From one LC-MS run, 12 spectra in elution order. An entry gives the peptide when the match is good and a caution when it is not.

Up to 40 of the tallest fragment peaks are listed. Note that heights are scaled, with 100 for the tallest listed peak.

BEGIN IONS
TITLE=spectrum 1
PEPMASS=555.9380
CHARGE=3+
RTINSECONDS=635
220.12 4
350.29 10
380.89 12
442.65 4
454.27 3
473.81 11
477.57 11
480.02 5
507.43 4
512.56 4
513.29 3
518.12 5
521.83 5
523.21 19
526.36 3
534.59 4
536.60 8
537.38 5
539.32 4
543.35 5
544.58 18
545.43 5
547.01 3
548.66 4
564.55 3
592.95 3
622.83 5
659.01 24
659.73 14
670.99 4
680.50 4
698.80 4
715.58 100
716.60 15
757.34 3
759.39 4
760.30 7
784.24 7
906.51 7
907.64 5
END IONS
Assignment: VHLAEPSGDPAREC[+57.0215]K, 0.99
Explained intensity: 52%
Cleavages seen: 5 of 14
Labelled peaks:
b3	350.29
y6(2+)	380.89
y13(3+)	477.57
y14(3+)	523.21
y12(2+)	659.01
b13(2+)	680.50
y13(2+)	715.58
b9	906.51
b9 M+1	907.64

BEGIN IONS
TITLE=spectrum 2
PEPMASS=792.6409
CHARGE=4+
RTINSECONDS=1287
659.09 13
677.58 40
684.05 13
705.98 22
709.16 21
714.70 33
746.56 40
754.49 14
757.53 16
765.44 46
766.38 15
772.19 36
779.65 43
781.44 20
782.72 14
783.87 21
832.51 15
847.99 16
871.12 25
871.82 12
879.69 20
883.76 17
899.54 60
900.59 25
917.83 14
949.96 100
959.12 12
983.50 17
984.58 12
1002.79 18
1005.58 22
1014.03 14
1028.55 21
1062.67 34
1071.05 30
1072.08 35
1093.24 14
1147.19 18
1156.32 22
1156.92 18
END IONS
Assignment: KAADGVTLTGINQTGDQSGQNKPSSVSSYEK, 0.90
Explained intensity: 42%
Cleavages seen: 8 of 30
Source protein: Isoform 2 of Protein kinase C and casein kinase substrate in neurons 2 protein (Pacsin2, Q9QY17-2)
Labelled peaks:
y12(2+)	677.58
b15(2+) or y20(3+)	714.70
b16(2+)	772.19
y7-H2O	781.44
b18(2+)	879.69
y17(2+)	899.54
y18(2+)	949.96
y9	983.50
y9 M+1	984.58
y19(2+) or y30(3+)	1014.03
y20(2+)	1071.05
b22(2+)	1093.24
y22(2+)	1156.32

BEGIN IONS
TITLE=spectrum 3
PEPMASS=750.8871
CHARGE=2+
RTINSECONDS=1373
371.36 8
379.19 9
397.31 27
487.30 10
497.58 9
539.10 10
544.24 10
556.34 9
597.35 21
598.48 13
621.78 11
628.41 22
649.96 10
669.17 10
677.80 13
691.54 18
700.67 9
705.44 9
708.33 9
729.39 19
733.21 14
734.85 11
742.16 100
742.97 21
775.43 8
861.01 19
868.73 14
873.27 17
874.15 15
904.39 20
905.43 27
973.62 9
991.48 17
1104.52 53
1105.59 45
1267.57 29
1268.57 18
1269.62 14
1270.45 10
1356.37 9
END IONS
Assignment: ITRQEFESIYSK, 0.99
Explained intensity: 54%
Cleavages seen: 8 of 11
Source protein: Recoverin (Rcvrn, Q8VH47)
Labelled peaks:
b3	371.36
y3-H2O	379.19
y3	397.31
y5	597.35
b5	628.41
b11(2+)	677.80
y6-H2O	708.33
prec-H2O(2+)	742.16
b6	775.43
y7	873.27
b7	904.39
b8	991.48
b9	1104.52
b9 M+1	1105.59
b10	1267.57

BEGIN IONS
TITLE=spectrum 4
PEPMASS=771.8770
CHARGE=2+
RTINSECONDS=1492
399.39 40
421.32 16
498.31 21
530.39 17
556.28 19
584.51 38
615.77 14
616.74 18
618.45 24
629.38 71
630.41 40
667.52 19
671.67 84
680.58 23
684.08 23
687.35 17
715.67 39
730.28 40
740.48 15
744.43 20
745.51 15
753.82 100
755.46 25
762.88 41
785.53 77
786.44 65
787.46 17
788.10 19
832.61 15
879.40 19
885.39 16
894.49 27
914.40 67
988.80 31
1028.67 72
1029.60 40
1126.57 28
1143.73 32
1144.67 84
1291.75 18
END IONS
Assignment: [-17.0265]-QVTGEMTPPLHGHR, 0.90
Explained intensity: 18%
Cleavages seen: 3 of 13
Source protein: Roundabout homolog 3 (Robo3, A0A8I6AJI9)
Labelled peaks:
b5	498.31
y11(2+) or b12(2+)	616.74
b6	629.38
b7	730.28
prec-H2O(2+)	762.88
y8	914.40

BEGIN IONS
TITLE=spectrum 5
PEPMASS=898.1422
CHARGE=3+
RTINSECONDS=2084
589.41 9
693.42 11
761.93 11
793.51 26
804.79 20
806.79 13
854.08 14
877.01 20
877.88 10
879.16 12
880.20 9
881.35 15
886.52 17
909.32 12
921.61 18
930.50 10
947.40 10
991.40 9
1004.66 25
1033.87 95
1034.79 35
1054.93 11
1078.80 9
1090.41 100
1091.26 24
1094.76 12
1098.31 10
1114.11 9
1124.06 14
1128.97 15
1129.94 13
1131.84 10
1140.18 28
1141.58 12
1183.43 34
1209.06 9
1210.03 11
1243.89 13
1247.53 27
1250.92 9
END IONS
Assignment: QAGASVLPVETEAQENVVAQKLPGEK, 0.60
Labelled peaks:
b19(2+)	947.40
y19(2+)	1033.87
y20(2+)	1090.41
y22(2+)	1183.43
b24(2+)	1209.06
y24(2+)	1247.53

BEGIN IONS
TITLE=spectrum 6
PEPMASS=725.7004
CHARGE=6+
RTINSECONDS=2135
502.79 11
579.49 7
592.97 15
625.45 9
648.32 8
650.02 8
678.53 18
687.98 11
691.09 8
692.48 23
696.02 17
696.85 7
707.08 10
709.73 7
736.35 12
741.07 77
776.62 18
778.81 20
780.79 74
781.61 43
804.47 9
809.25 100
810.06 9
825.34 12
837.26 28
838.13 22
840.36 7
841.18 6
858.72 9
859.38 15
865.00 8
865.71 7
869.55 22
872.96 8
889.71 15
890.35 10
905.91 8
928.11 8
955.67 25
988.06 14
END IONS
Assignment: DLKQEDFQLLC[+57.0215]PDGTKKPVTEFATC[+57.0215]HLAQAPNHVVVSR, 0.60
Labelled peaks:
b8(2+)	502.79
b11(2+)	696.02
b7-NH3	859.38

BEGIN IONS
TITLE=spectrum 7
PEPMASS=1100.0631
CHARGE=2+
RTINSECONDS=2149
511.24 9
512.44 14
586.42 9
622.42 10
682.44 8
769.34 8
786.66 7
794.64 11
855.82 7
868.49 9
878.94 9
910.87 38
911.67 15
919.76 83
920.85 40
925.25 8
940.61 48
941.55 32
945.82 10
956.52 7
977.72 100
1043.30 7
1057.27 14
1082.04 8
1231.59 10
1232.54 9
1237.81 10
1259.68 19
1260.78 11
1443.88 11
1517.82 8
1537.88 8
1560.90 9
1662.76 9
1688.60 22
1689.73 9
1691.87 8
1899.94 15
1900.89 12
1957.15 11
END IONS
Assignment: MDDQRVTVNSLPGFQPIGPK, 0.90
Explained intensity: 45%
Cleavages seen: 6 of 19
Source protein: Purkinje cell protein 2 (Pcp2, A0A8I5ZW35)
Labelled peaks:
y5	511.24
y6-NH3	622.42
y7-NH3	769.34
y7	786.66
y16(2+)	855.82
y17-H2O(2+)	910.87
y17(2+)	919.76
y9	940.61
y9 M+1	941.55
a11	1231.59
y12-NH3	1237.81
b11	1259.68
b11 M+1	1260.78
b14	1560.90
y16-H2O	1691.87

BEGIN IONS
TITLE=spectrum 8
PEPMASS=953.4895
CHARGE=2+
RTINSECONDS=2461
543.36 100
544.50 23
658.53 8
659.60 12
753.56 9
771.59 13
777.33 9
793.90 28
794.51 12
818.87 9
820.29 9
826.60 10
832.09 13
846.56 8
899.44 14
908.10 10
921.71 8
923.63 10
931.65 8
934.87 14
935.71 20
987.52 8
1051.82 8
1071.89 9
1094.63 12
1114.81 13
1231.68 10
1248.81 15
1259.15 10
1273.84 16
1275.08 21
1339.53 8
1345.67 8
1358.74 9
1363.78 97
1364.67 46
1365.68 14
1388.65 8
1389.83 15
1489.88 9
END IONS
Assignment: FGDVVDC[+57.0215]TLKLDPITGR, 0.90
Explained intensity: 52%
Cleavages seen: 5 of 16
Labelled peaks:
y5	543.36
y5 M+1	544.50
y6	658.53
y7-H2O	753.56
y7	771.59
b11-NH3	1231.68
b11	1248.81
y11	1273.84
b12-H2O	1345.67
b12	1363.78
b12 M+1	1364.67
y12	1388.65

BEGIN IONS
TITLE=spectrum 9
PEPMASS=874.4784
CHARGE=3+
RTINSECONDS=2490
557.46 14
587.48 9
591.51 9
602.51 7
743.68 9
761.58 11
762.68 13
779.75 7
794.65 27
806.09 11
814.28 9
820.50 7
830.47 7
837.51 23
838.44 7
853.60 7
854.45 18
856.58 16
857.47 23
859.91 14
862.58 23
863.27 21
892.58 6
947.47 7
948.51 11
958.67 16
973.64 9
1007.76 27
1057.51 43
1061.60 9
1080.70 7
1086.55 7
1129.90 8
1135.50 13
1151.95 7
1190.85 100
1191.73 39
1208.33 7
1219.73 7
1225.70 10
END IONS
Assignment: QLPAVVVLKPGGDVLTSDATDEIQR, 0.90
Explained intensity: 44%
Cleavages seen: 9 of 24
Source protein: Nucleoredoxin-like 1 (Nxnl1, A0A0G2K4X6)
Labelled peaks:
y6	761.58
b16(2+)	794.65
b8	820.50
y16(2+)	837.51
y17-H2O(2+)	892.58
y8	947.47
b9	948.51
y19(2+)	1007.76
y20(2+)	1057.51
y10	1135.50
y23(2+)	1190.85

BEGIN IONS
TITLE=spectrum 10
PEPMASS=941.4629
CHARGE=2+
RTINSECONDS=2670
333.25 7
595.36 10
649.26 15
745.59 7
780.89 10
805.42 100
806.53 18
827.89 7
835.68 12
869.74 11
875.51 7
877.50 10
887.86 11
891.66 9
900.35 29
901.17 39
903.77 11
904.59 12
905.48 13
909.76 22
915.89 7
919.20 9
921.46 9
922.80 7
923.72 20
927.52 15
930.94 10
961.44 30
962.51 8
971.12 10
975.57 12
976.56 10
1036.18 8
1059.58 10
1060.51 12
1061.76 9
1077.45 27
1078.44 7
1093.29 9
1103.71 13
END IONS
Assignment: QGFGEM[+15.9949]LQAVPLADSFR, 0.90
Explained intensity: 48%
Cleavages seen: 7 of 16
Source protein: DNA repair nuclease/redox regulator APEX1 (Apex1, P43138)
Labelled peaks:
b3	333.25
y5	595.36
b6-NH3	649.26
y7	805.42
y7 M+1	806.53
y16(2+)	877.50
y8	904.59
b9-NH3	961.44
b9-NH3 M+1	962.51
y9	975.57
b10-H2O	1059.58
b10-NH3	1060.51
b10	1077.45
b10 M+1	1078.44
y10	1103.71

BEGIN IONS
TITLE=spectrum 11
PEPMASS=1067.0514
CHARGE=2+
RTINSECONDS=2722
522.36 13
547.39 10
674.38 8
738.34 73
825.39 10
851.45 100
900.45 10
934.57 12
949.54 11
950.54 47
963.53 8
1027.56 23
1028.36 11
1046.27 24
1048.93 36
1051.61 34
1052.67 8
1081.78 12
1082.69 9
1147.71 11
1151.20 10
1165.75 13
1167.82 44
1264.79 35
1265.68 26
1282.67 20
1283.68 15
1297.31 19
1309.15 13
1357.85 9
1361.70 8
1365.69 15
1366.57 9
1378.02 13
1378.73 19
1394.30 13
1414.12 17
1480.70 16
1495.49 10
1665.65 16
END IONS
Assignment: LQNLDALSNLTVLSM[+15.9949]QSNR, 0.90
Explained intensity: 50%
Cleavages seen: 5 of 18
Labelled peaks:
y12-H2O(2+)	674.38
y6	738.34
y7	851.45
y8	950.54
y9	1051.61
y9 M+1	1052.67
y10-NH3	1147.71
b11-H2O	1165.75
b12-H2O	1264.79
b12	1282.67
b12 M+1	1283.68
y12	1365.69
y12 M+1	1366.57
b13-NH3	1378.73

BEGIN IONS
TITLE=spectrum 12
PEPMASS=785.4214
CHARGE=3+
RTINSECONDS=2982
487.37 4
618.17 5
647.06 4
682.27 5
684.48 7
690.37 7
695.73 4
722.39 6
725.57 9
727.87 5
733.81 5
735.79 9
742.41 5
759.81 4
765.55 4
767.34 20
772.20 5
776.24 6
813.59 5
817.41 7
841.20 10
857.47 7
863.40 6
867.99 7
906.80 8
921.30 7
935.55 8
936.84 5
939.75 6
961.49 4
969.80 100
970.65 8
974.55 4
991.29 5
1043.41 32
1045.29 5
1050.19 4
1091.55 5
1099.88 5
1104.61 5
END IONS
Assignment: GVLFPFVLNLPEKPDRGEQGAA, 0.90
Explained intensity: 44%
Cleavages seen: 3 of 21
Source protein: Kelch repeat and BTB domain containing 11 (Kbtbd11, D4A5J1)
Labelled peaks:
y13(2+)	684.48
b7-H2O	742.41
b14-H2O(2+)	767.34
y18(2+)	969.80
y19(2+)	1043.41

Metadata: The sample was sourced from Rattus norvegicus. Sample conditions: strain: Brown Norway; material: retina; health: ocular hypertension; treatment: hypertonic saline episcleral vein injection; time: 3 weeks after ocular hypertension. Proteolysis was carried out with trypsin. Mass spectrometer: LTQ Orbitrap Velos. MS2 resolution: low (0.5 m/z tolerance).